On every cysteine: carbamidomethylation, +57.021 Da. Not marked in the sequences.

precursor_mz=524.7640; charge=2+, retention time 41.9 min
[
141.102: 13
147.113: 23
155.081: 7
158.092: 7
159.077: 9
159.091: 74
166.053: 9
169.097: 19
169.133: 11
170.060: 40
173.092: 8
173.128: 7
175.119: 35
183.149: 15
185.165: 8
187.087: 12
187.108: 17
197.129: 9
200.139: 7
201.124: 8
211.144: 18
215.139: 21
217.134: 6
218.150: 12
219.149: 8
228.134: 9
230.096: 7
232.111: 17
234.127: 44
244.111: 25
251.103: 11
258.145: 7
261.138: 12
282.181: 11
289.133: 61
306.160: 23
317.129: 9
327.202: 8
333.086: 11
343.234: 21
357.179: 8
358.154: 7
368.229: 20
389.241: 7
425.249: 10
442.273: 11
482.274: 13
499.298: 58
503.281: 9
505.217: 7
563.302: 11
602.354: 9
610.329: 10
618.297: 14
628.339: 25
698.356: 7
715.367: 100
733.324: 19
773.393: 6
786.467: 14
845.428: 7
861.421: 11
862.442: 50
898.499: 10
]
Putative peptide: WFSEGGPLR
P(correct): 99%
Alternative assignments: none
Theoretical neutral mass: 1047.5138 Da
Cleavages seen: 6 of 8
Protein match: Trehalose phosphorylase (MMYC01_207158, A0A175W0C2)
Position in protein: 456-464
Protein's organism: Madurella mycetomatis
Measured neutral mass: 1047.513 Da
Specificity: one end was not made by the enzyme
Order taken from the database: G6-L8
Peak annotations:
175.119,y1
442.273,y4
499.298,y5
628.339,y6
715.367,y7
862.442,y8
158.092,y1-17
368.229,y3-17
425.249,y4-17
482.274,y5-17
610.329,y6-18
306.160,a2
155.081,int GP
183.149,int PL-28
211.144,int PL
159.091,W immonium

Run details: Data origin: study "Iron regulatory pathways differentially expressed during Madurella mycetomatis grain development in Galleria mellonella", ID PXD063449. The sample material stems from Madurella mycetomatis. Conditions of this sample: strain: MM55; material: mycelia; treatment: iron limitation; time: 7 days; medium: iron-deplete yeast nitrogen base with glucose and glutamine, pH 6.5; extract: SDS lysate, FASP tryptic digest. Proteins were subjected to digestion with trypsin. The instrument was Q Exactive, and the fragmentation method was HCD.